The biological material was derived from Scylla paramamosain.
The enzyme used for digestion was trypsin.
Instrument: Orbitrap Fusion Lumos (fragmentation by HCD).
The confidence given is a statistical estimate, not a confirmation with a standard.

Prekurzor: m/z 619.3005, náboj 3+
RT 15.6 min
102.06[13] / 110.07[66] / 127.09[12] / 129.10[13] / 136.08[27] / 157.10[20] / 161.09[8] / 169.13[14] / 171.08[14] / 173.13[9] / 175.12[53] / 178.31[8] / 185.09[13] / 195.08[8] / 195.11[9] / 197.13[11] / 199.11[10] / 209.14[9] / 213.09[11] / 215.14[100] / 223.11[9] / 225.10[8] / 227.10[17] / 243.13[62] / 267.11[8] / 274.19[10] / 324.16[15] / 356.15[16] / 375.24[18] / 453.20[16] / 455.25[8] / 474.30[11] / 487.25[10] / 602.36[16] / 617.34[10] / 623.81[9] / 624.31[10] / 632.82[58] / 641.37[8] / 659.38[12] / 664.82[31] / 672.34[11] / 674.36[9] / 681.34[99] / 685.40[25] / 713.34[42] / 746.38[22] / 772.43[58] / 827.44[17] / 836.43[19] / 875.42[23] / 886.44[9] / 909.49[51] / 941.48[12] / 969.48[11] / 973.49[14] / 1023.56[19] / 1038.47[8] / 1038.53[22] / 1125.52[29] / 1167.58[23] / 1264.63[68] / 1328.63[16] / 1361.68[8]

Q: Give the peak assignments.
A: y_1 +R = 175.12, y_2 +V = 274.19, y_3 +T = 375.24, y_4 +V = 474.30, y_5 +Q = 602.36, y_7 +SM(+15.99) = 836.43, y_8 +H = 973.49, y_8++ = 487.25, y_11 +PEE = 1328.63, y_11++ = 664.82, y_12++ +P = 713.34, b_2 +IE = 243.13, y_6-CH4SO = 685.40, y_7-CH4SO = 772.43, y_8-CH4SO = 909.49, y_8-CH4SO++ = 455.25, y_9-CH4SO = 1038.53, y_10-CH4SO = 1167.58, y_11-CH4SO = 1264.63, y_11-CH4SO++ = 632.82, y_12-CH4SO = 1361.68, y_12-CH4SO++ = 681.34, a_2 = 215.14, internal-PPE = 324.16, internal-PEE = 356.15, internal-PPEE = 453.20, Imm-E = 102.06, Imm-H = 110.07

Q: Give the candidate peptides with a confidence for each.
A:
1. IETSPPEEHSM(+15.99)QVTVR - 0.99

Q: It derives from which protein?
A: Ig-like domain-containing protein (O3P69_007661, A0AAW0UZC0), residues 294 to 309.

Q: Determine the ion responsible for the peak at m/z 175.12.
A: m/z 175.12 is identified as y_1, representing the last residue (R), charge 1+.

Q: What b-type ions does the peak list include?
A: b2.

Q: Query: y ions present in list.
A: y1, y2, y3, y4, y5, y7, y8, y11 and y12.